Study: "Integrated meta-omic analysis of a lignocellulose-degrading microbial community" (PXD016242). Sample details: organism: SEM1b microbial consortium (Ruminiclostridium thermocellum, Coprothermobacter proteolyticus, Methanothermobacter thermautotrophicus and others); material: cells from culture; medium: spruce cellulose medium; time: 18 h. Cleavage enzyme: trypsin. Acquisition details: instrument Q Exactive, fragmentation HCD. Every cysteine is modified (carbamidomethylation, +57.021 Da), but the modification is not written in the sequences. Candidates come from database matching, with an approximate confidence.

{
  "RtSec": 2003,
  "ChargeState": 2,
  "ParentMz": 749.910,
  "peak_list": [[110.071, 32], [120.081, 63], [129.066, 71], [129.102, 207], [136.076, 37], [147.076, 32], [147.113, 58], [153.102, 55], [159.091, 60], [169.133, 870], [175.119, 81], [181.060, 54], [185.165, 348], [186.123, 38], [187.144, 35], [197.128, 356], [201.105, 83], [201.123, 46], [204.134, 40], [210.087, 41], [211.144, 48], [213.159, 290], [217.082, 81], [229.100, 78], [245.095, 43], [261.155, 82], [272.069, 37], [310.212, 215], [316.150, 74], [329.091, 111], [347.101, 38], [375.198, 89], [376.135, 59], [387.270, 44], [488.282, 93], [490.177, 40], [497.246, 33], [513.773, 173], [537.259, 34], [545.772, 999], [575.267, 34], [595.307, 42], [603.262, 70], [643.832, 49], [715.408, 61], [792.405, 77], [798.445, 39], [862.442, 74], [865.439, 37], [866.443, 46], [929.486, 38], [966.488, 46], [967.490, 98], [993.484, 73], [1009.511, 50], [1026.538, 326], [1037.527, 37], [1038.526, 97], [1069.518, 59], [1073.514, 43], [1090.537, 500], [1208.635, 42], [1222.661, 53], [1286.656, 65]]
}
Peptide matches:
1. VLPVPMM(+15.99)NIINGGK: moderate, 80%
2. VLPVPMM(+15.99)NILNGGK: very low, 20%
The I/L forms fit the peaks equally well.
Assigned peaks (first sequence): 147.113 y1, 204.134 y2, 261.155 y3, 375.198 y4, 488.282 y5, 715.408 y7, 862.442 y8, 993.484 y9, 497.246 y9²⁺, 1090.537 y10, 545.772 y10²⁺, 595.307 y11²⁺, 1286.656 y12, 643.832 y12²⁺, 213.159 b2, 310.212 b3, 129.102 y1-H2O, 186.123 y2-H2O, 798.445 y8-CH4SO, 929.486 y9-CH4SO, 1026.538 y10-CH4SO, 1073.514 y10-NH3, 513.773 y10-CH4SO²⁺, 537.259 y10-NH3²⁺, 1222.661 y12-CH4SO, 185.165 a2, 169.133 internal PV-CO, 197.128 internal PV, 201.105 internal PM-CO, 211.144 internal LP, 229.100 internal PM, 376.135 internal PMM(+15.99), 490.177 internal PMM(+15.99)N, 603.262 internal PMM(+15.99)NI